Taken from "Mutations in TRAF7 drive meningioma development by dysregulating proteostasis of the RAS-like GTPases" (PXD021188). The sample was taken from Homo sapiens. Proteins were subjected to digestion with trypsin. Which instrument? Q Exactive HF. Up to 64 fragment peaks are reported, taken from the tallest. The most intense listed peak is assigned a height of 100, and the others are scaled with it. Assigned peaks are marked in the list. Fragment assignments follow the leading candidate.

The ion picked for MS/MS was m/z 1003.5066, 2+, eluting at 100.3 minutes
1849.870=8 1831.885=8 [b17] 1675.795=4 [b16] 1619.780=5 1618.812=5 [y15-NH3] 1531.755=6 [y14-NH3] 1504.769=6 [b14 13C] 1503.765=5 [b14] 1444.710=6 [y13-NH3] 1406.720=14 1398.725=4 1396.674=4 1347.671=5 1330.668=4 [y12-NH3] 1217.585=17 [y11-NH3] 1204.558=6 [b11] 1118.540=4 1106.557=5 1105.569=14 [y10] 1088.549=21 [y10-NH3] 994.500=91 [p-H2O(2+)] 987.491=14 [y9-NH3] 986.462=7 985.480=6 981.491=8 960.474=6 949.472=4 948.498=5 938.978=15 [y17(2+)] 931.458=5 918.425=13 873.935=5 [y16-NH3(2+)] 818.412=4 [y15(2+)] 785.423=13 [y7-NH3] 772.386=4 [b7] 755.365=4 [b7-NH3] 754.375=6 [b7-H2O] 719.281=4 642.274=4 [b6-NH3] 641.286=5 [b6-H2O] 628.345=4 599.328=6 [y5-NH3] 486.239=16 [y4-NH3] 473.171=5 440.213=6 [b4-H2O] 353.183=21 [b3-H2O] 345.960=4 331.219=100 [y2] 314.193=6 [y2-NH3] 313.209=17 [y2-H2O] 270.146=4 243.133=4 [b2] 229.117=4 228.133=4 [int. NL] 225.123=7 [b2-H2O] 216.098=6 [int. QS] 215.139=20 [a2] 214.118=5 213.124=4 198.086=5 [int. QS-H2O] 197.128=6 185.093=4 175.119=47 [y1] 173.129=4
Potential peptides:
  EIQSSNLETAMSVIGDRR 0.99
Mods: none; Error: +4.4 ppm; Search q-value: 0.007; Precursor neutral mass: 2004.999 Da; Order not shown by the fragments: S4-L7, T9-M11, S12-I14, G15-D16